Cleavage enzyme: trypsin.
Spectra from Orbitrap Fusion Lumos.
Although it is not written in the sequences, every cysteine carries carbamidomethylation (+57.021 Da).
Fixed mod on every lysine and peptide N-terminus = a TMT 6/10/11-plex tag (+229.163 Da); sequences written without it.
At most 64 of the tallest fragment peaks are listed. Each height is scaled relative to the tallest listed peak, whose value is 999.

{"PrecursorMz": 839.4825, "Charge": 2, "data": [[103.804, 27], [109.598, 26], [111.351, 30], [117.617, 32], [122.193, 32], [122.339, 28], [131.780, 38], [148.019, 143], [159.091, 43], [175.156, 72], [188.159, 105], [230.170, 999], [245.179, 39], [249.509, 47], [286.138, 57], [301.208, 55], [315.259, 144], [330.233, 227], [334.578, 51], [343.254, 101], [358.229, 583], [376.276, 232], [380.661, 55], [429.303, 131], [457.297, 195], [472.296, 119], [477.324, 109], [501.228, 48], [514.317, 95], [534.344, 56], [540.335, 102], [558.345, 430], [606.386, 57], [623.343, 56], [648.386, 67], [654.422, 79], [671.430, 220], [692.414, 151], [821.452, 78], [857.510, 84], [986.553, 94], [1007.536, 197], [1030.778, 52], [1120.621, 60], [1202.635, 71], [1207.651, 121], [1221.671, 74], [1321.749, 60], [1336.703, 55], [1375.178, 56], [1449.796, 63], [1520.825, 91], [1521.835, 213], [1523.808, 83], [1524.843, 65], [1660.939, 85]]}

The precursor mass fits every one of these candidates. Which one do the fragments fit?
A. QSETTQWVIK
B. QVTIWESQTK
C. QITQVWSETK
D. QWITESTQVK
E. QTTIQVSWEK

Best fit: B
b and y ions with a match: 2 for A, 13 for B, 4 for C, 2 for D and 2 for E.

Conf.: 99%
Fragment matches:
- W immonium, 159.09
- tag ion, 230.17
- a1, 330.23
- b1, 358.23
- y1, 376.28
- a2, 429.30
- b2, 457.30
- y2, 477.32
- b3-H2O, 540.34
- b3, 558.35
- b4, 671.43
- y4, 692.41
- y5, 821.45
- b5, 857.51
- b6, 986.55
- y6, 1007.54
- y7, 1120.62
- y8, 1221.67